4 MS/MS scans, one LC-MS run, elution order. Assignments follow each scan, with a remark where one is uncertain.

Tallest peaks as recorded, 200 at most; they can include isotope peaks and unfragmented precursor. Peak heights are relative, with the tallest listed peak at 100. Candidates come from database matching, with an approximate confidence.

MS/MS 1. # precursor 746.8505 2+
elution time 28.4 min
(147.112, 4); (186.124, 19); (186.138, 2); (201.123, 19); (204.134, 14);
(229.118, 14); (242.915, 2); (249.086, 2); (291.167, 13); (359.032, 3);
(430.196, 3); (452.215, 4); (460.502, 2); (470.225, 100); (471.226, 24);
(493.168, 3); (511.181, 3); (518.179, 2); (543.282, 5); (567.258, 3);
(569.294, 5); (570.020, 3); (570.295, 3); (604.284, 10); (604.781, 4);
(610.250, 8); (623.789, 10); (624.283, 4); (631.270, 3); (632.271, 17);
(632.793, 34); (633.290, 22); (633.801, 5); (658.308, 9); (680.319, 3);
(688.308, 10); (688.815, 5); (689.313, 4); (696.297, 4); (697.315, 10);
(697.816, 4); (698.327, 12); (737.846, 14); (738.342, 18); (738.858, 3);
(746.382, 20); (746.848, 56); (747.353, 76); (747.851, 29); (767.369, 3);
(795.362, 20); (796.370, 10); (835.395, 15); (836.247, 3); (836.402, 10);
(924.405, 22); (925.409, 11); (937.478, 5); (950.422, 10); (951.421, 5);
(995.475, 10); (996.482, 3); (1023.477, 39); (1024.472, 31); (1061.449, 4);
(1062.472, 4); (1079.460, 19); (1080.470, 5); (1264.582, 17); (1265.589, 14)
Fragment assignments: no ion series assigned
Best match: not identified
Observed mass: 1491.686 Da

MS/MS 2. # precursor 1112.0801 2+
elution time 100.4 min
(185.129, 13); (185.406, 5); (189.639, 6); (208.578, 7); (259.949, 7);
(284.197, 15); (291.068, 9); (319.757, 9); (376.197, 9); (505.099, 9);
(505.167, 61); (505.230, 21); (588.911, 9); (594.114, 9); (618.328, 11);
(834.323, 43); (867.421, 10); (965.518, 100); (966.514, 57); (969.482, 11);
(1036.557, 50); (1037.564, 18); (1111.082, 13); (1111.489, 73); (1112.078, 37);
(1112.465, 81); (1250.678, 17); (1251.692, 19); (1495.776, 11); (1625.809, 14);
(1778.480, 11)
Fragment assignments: b2+ at 185.129 | b3+ at 284.197 | y3+ at 376.197 | y4+ at 505.230 | y5+ at 618.328 | y8+ at 965.518 | y8+ iso1 at 966.514 | y18++ at 969.482 | y9+ at 1036.557 | y9+ iso1 at 1037.564 | precursor++ at 1111.082 | y11+ at 1250.678 | y11+ iso1 at 1251.692 | y13+ at 1495.776
Best match: IAVAGGQENMTLAPHLLENSR via the M+2 peak (strong)
Backbone bonds with an ion: 9 of 20
Observed mass: 2222.146 Da (M+2 peak)

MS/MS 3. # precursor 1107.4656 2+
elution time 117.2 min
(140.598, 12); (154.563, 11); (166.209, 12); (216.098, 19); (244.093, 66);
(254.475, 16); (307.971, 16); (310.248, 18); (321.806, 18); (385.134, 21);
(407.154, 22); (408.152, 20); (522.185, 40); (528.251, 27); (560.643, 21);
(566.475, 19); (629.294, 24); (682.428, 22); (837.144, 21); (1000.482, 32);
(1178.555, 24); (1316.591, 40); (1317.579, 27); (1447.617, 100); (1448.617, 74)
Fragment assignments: a2+ at 216.098 | b2+ at 244.093 | b3+ at 407.154 | b4+ at 522.185 | y4+ at 528.251 | y5+ at 629.294 | y10+ at 1000.482 | y13+ at 1316.591 | y14+ at 1447.617 | y14+ iso1 at 1448.617
Best match: NEYDMLMSNDGAATATYSMK via the M+1 peak (strong)
Backbone bonds with an ion: 8 of 19
From protein: Uncharacterized protein (Bd1320, Q6MND8)
Observed mass: 2212.917 Da (M+1 peak)

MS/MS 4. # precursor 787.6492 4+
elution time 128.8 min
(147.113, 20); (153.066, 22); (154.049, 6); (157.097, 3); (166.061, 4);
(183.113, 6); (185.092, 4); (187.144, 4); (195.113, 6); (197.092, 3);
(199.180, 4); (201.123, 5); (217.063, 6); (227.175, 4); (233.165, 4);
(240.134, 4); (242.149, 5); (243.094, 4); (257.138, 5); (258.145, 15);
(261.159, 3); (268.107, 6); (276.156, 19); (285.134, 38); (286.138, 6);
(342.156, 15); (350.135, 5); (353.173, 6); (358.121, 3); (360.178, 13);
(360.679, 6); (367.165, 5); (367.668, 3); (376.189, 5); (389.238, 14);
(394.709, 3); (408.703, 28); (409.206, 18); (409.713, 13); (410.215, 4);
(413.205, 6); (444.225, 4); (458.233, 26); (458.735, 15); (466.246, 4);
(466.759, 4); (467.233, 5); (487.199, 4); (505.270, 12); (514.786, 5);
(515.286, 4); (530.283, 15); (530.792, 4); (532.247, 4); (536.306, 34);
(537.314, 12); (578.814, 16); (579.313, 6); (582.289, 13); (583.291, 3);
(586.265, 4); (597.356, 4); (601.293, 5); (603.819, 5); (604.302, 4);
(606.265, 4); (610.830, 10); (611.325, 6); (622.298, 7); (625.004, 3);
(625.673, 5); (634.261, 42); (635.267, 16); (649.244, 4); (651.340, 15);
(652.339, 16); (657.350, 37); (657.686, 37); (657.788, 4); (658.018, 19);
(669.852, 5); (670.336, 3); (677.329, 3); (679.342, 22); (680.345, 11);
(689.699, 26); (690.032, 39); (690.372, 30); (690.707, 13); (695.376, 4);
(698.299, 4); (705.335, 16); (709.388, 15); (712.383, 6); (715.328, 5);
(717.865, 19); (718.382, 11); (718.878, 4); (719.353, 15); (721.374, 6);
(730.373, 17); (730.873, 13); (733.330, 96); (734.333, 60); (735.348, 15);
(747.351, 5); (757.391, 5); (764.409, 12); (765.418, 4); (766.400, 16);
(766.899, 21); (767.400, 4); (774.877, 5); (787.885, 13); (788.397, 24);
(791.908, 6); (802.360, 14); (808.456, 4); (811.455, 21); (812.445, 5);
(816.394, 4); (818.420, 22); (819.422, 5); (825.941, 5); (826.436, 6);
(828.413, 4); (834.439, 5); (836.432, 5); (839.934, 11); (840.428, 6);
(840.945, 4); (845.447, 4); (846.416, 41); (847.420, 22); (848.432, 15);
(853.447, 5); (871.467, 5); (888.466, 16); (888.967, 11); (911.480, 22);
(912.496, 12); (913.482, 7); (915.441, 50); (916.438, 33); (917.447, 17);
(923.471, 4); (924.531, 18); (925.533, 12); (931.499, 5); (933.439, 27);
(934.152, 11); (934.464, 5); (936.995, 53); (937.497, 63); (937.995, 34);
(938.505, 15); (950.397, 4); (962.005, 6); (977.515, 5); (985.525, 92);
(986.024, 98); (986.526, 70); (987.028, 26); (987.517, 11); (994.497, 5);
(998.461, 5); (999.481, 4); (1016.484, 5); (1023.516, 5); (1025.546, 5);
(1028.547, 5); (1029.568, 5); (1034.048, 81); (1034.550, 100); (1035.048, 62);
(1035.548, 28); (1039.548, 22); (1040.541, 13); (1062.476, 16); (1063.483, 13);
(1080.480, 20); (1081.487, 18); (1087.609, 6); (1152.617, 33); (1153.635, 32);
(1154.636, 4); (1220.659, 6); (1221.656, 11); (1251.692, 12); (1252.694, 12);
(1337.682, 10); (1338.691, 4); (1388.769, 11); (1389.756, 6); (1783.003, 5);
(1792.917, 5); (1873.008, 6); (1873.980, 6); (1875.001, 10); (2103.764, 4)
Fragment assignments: y1+ at 147.113 | int GV at 157.097 | int IS-H2O at 183.113 | int PS at 185.092 | int PP at 195.113 | int IS at 201.123 | int FL-CO at 233.165 | int IQ at 242.149 | a2+ at 257.138 | y2-H2O+ at 258.145 | int FL at 261.159 | y2+ at 276.156 | b2+ at 285.134 | b2+ iso1 at 286.138 | b3+ at 342.156 | int GYE at 350.135 | b6++ at 367.165 | b6++ iso1 at 367.668 | int FLD at 376.189 | y3+ at 389.238 | b8++ at 467.233 | b4-H2O+ at 487.199 | y4+ at 536.306 | y4+ iso1 at 537.314 | a5+ at 606.265 | y17+++ at 625.004 | b5+ at 634.261 | b5+ iso1 at 635.267 | y5+ at 651.340 | y5+ iso1 at 652.339 | y18+++ at 657.350 | y18+++ iso1 at 657.686 | y18+++ iso2 at 658.018 | b12-H2O++ at 677.329 | y19+++ at 689.699 | y19+++ iso1 at 690.032 | y19+++ iso2 at 690.372 | y19+++ iso3 at 690.707 | a6+ at 705.335 | b6-H2O+ at 715.328 | b6+ at 733.330 | b6+ iso1 at 734.333 | y6+ at 764.409 | y6+ iso1 at 765.418 | a7+ at 818.420 | a7+ iso1 at 819.422 | b7-H2O+ at 828.413 | y15-NH3++ at 836.432 | b7+ at 846.416 | b7+ iso1 at 847.420 | y16++ at 888.466 | y16++ iso1 at 888.967 | y7+ at 911.480 | b8-H2O+ at 915.441 | b8-H2O+ iso1 at 916.438 | b8-H2O+ iso2 at 917.447 | b8+ at 933.439 | y17++ at 936.995 | y17++ iso1 at 937.497 | y17++ iso2 at 937.995 | y17++ iso3 at 938.505 | y18++ at 985.525 | y18++ iso1 at 986.024 | y18++ iso2 at 986.526 | y18++ iso3 at 987.028 | b9-CH4SO+ at 1016.484 | y19-NH3++ at 1025.546 | y19++ at 1034.048 | y19++ iso1 at 1034.550 | y19++ iso2 at 1035.048 | y19++ iso3 at 1035.548 | y8+ at 1039.548 | b9-H2O+ at 1062.476 | b9-H2O+ iso1 at 1063.483 | b9+ at 1080.480 | b9+ iso1 at 1081.487 | y9+ at 1152.617 | y10+ at 1251.692 | y10+ iso1 at 1252.694 | y11+ at 1388.769 | y17+ at 1873.008
Best match: FHGYEVISM(+15.99)PPPSSGGVHVIQFLDFLEK via the M+1 peak (very strong)
Backbone bonds with an ion: 21 of 27
From protein: Glutathione hydrolase proenzyme (ggt, Q6MHR2)
Observed mass: 3146.568 Da (M+1 peak)

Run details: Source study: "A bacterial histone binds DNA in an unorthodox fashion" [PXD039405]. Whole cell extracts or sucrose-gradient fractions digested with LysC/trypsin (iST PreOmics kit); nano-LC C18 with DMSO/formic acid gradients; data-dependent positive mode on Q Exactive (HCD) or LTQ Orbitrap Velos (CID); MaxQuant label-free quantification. Conditions of this sample: organism: Bdellovibrio bacteriovorus; material: cells; extract: whole cell extract; method: Q Exactive, HCD, 120 min gradient. Digestion protease: trypsin. Fragmentation was done with HCD.